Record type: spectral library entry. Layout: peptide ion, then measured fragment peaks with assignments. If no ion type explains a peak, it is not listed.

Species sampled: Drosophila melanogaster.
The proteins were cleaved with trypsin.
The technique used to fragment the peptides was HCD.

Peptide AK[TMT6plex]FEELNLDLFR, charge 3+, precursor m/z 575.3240
112.087 ... 37 [R-NH3 immonium]; 120.081 ... 999 [F immonium]; 158.093 ... 125 [y1-NH3]
175.119 ... 387 [y1]; 200.140 ... 70 [internal LN-CO]; 201.124 ... 72 [internal LD-CO]
228.135 ... 163 [internal LN]; 229.119 ... 50 [internal LD]; 230.170 ... 274 [whole tag]
249.124 ... 54 [internal FE-CO]; 277.119 ... 40 [internal FE]; 279.684 ... 100 [b3-H2O++]
305.161 ... 108 [y2-NH3]; 322.188 ... 86 [y2]; 343.162 ... 78 [internal NLD]
429.303 ... 251 [b2]; 435.272 ... 267 [y3]; 548.377 ... 45 [a3]
550.299 ... 142 [y4]; 663.384 ... 104 [y5]; 687.404 ... 32 [b4-H2O]
705.416 ... 64 [b4]; 777.428 ... 114 [y6]; 834.459 ... 39 [b5]
890.513 ... 32 [y7]
Match confidence: 99%

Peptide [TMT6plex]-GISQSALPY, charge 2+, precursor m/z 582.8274
101.071 ... 27 [Q immonium]; 136.076 ... 56 [Y immonium]; 182.081 ... 57 [y1]
183.149 ... 19 [internal LP-CO]; 198.087 ... 46 [internal SQ-H2O]; 211.144 ... 11 [internal LP]
216.098 ... 12 [internal SQ]; 230.170 ... 183 [whole tag]; 259.197 ... 50 [a1]
279.134 ... 999 [y2]; 287.191 ... 296 [b1]; 372.281 ... 284 [a2]
400.276 ... 399 [b2]; 459.312 ... 65 [a3]; 469.297 ... 102 [b3-H2O]
487.308 ... 345 [b3]; 587.372 ... 203 [a4]; 597.356 ... 81 [b4-H2O]
615.367 ... 592 [b4]; 674.404 ... 331 [a5]; 684.389 ... 381 [b5-H2O]
685.372 ... 11 [b5-NH3]; 702.399 ... 777 [b5]; 745.441 ... 274 [a6]
755.426 ... 79 [b6-H2O]; 773.436 ... 223 [b6]; 858.527 ... 23 [a7]
886.527 ... 13 [b7]
Match confidence: 99%

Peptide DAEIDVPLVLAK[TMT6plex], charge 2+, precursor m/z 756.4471
159.077 ... 412 [a2]; 187.072 ... 705 [b2]; 230.171 ... 737 [whole tag]
288.120 ... 55 [a3]; 298.104 ... 57 [b3-H2O]; 310.213 ... 200 [internal VPL]
316.115 ... 669 [b3]; 340.151 ... 170 [internal EID-H2O]; 358.161 ... 93 [internal EID]
376.277 ... 408 [y1]; 429.198 ... 76 [b4]; 447.314 ... 481 [y2]
544.226 ... 72 [b5]; 560.398 ... 547 [y3]; 659.467 ... 272 [y4]
772.552 ... 103 [y5]; 869.604 ... 999 [y6]; 968.669 ... 65 [y7]
1083.701 ... 67 [y8]
Match confidence: 99%